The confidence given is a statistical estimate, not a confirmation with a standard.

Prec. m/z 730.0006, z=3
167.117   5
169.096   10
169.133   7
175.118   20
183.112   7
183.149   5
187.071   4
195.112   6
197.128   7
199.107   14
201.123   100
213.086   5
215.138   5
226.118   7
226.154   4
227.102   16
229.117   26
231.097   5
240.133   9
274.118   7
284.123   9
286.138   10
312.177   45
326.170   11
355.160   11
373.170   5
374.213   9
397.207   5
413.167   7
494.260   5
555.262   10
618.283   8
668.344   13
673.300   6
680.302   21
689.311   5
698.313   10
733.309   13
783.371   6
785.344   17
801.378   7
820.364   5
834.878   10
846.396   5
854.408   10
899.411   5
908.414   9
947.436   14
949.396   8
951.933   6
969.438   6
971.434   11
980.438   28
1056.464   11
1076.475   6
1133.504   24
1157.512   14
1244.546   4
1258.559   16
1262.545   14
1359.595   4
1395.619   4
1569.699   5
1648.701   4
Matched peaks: 175.118 -> y1, 312.177 -> y2, 555.262 -> y4, 668.344 -> y5, 783.371 -> y6, 854.408 -> y7, 969.438 -> y8, 1056.464 -> y9, 1157.512 -> y10, 1258.559 -> y11, 1395.619 -> y12, 698.313 -> y12++, 785.344 -> y14++, 834.878 -> y15++, 908.414 -> y16++, 951.933 -> y17++, 980.438 -> y18++, 229.117 -> b2, 286.138 -> b3, 373.170 -> b4, 689.311 -> y12-H2O++, 733.309 -> y13-NH3++, 899.411 -> y16-H2O++, 971.434 -> y18-H2O++, 355.160 -> b4-H2O, 201.123 -> a2, 187.071 -> int. DA
Assignment: DLGSFVSSHTTSDADIQDHR (very strong, 99%)
Calculated monoisotopic mass: 2186.9829 Da
Mass error: -1.3 ppm
Matched intensity: 59%
Cleavages seen: 16 of 19
Protein match: Anion exchange protein (Q8I8G6)
Position in protein: 17-36
Residues whose order the peaks leave open: D1-L2, Q17-D18

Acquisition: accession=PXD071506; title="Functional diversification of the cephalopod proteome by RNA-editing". Species in the dataset: Homo sapiens and Doryteuthis pealeii. The digesting enzyme was trypsin. Fragmentation by HCD; spectra measured on Orbitrap Exploris 480.